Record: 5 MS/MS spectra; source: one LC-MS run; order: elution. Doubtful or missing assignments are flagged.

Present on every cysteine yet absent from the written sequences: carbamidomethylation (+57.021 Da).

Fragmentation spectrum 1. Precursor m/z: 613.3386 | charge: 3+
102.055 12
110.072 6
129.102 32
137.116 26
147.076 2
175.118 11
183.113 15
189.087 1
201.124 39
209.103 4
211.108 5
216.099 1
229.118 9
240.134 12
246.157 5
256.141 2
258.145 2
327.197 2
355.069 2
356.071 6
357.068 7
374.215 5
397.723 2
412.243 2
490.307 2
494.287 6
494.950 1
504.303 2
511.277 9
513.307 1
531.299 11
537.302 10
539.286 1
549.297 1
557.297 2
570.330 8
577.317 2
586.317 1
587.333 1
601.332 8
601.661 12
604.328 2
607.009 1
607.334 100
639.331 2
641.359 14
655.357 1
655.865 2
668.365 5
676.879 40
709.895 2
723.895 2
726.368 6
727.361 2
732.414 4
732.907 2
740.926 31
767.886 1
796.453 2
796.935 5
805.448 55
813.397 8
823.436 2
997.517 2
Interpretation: EVEKAKRALSSQHQAR
Confidence in the match: firm
Bond coverage: 13 of 15
Residues whose order the peaks leave open: E1-V2, A8-L9
Annotation:
607.334,p-H2O+++
805.448,y(14)++
676.879,y(12)++
201.124,a(2)
740.926,y(13)++
641.359,y(11)++
102.055,a(1)
240.134,int(EK-H2O)
175.118,y(1)
537.302,y(14)+++
229.118,b(2)
511.277,y(4)
813.397,y(7)
494.287,y(13)+++
110.072,imm. H
726.368,y(6)
246.157,y(2)
211.108,b(2)-H2O
668.365,b(6)-NH3
796.935,b(14)++
374.215,y(3)
732.414,y(13)-NH3++
256.141,y(4)++
577.317,y(10)++
504.303,b(9)-H2O++
732.907,b(13)++
258.145,int(EK)
997.517,y(9)
723.895,b(13)-H2O++
655.865,b(12)-NH3++
412.243,b(7)-H2O++
557.297,b(5)
796.453,y(14)-H2O++
639.331,y(5)
823.436,b(15)-H2O++
216.099,int(SQ)
655.357,b(12)-H2O++
513.307,b(9)++
539.286,b(5)-H2O

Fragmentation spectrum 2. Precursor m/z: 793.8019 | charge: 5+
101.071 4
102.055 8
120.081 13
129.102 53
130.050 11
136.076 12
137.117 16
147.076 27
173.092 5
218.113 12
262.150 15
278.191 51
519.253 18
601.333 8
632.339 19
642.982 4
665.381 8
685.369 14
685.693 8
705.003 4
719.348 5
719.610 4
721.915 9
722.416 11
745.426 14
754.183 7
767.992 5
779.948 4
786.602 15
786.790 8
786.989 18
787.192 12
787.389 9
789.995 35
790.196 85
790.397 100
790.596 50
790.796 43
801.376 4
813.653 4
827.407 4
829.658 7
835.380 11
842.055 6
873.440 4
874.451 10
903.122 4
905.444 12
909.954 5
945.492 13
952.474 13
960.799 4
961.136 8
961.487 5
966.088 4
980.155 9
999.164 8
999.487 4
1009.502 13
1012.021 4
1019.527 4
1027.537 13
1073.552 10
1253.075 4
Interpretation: EAKQQEEKIEKMRAEDGENYDIKKQAEILQESR picked at isotope +1
Confidence in the match: fair
Annotation:
790.397,p-NH3^5 isotope
790.196,p-NH3^5
790.596,p-NH3^5 2nd isotope
790.796,p-NH3^5 3rd isotope
789.995,p-H2O^5
632.339,y(5)
519.253,y(4)
262.150,y(2)
745.426,y(6)
945.492,y(8)
136.076,imm. Y
722.416,y(12)++ isotope
874.451,y(7)
1073.552,y(9)
721.915,y(12)++
961.136,y(24)+++ isotope
665.381,y(11)++
102.055,a(1)
601.333,y(10)++
173.092,a(2)
101.071,imm. Q
1253.075,b(21)-NH3++
960.799,y(24)+++

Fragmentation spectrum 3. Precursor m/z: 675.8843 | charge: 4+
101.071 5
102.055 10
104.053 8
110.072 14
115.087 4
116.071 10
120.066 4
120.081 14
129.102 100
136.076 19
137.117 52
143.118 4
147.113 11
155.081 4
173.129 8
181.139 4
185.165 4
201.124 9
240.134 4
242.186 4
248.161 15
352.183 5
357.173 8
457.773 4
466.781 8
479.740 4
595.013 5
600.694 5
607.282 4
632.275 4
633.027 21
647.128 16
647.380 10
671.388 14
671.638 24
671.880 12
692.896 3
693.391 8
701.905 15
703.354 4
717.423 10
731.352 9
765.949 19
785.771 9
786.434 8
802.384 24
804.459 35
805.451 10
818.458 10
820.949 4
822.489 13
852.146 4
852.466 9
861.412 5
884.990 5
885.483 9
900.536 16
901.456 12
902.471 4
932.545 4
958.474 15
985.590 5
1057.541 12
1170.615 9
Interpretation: DMRQTVAVGVIKNVEKKSGGAGKVTK
Confidence in the match: firm
Bond coverage: 15 of 25
Residues whose order the peaks leave open: M2-T5, N13-E15, G19-V24
Annotation:
129.102,y(1)-H2O
804.459,y(9)
671.638,p-NH3++++
802.384,b(7)
633.027,b(17)+++
765.949,y(15)++
647.128,y(25)++++
900.536,y(18)++
958.474,b(9)
701.905,y(14)++
248.161,y(2)
671.388,p-H2O++++
822.489,y(16)++
901.456,b(8)
1057.541,b(10)
147.113,y(1)
116.071,y(2)-NH3++
647.380,y(25)++++ isotope
818.458,b(24)+++
102.055,imm. E
717.423,y(8)
1170.615,b(11)
731.352,b(6)
201.124,int(TV)
173.129,int(TV-CO)
104.053,imm. M
466.781,y(10)++
693.391,y(14)-NH3++
786.434,y(9)-H2O
357.173,b(6)-H2O++
600.694,y(18)+++
101.071,imm. Q
884.990,b(16)++
985.590,y(20)++
479.740,b(9)++
932.545,y(10)
852.146,b(25)+++
457.773,y(10)-H2O++
820.949,b(15)++
632.275,b(5)
703.354,a(6)
242.186,int(IK)
692.896,y(14)-H2O++

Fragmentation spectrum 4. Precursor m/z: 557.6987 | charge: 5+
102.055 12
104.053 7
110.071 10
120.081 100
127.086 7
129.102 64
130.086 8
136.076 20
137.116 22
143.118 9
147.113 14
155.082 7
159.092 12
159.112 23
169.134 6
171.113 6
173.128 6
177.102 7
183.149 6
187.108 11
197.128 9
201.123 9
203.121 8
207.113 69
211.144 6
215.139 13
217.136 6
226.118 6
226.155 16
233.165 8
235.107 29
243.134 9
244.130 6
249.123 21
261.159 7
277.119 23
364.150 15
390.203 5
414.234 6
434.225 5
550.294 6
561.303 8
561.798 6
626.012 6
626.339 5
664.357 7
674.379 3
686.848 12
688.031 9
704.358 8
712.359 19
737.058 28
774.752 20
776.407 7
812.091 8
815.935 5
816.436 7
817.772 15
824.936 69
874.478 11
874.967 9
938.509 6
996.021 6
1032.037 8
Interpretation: VSFELFADKVPKTAENFRALSTGEK
Confidence in the match: firm
Bond coverage: 14 of 24
Residues whose order the peaks leave open: V1-S2, T13-E15, N16-S21, T22-E24
Annotation:
120.081,imm. F
207.113,int(SF-CO)
824.936,y(15)++
129.102,y(1)-H2O
235.107,int(SF)
737.058,y(20)+++
159.112,a(2)
277.119,int(FE)
249.123,int(FE-CO)
774.752,y(21)+++
712.359,y(13)++
226.155,int(PK)
364.150,int(SFE)
817.772,y(22)+++
147.113,y(1)
215.139,int(EL-CO)
102.055,imm. E
187.108,b(2)
874.478,y(16)++
688.031,y(19)+++
243.134,int(EL)
197.128,int(VP)
201.123,int(LS)
233.165,int(LF-CO)
130.086,y(1)-NH3
1032.037,b(18)-NH3++
816.436,y(15)-NH3++
261.159,int(LF)
664.357,y(18)+++
776.407,y(14)++
626.012,y(17)+++
414.234,int(ADKV)
244.130,int(DK)
550.294,y(15)+++
938.509,y(17)++
996.021,y(18)++
173.128,int(LS-CO)
561.798,y(10)++
169.134,int(VP-CO)
815.935,y(15)-H2O++
390.203,int(FEL)
434.225,y(4)

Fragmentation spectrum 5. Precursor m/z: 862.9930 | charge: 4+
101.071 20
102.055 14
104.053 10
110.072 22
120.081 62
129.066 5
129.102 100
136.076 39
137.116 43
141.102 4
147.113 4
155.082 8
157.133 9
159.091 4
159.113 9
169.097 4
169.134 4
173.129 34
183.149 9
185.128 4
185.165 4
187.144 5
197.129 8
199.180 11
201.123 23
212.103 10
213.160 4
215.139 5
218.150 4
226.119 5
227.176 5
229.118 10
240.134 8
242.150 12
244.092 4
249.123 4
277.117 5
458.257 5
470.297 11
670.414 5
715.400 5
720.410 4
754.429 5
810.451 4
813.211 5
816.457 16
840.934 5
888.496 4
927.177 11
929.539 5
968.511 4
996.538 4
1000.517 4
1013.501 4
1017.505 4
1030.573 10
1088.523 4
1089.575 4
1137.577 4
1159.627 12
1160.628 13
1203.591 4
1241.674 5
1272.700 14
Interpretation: TVKEVLPALENNKEQIQKIIETLTQQLQAK picked at isotope +1
Confidence in the match: fair
Annotation:
129.102,y(1)-H2O
173.129,a(2)
201.123,b(2)
101.071,imm. Q
816.457,y(7)
1272.700,y(11)
102.055,imm. E
1160.628,y(10) isotope
1159.627,y(10)
1030.573,y(9)
715.400,y(6)
458.257,b(4)
670.414,b(6)
929.539,y(8)
147.113,y(1)
218.150,y(2)

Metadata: Source species: Homo sapiens. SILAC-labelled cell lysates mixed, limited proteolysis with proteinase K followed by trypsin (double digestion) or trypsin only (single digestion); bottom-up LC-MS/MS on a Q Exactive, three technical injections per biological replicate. The sample: strain: MCF-7; material: cell lysate; method: SILAC, Q Exactive; silac pair: MCF-7 vs MCF-7 control. The digest was prepared with trypsin. Fragmentation used: HCD.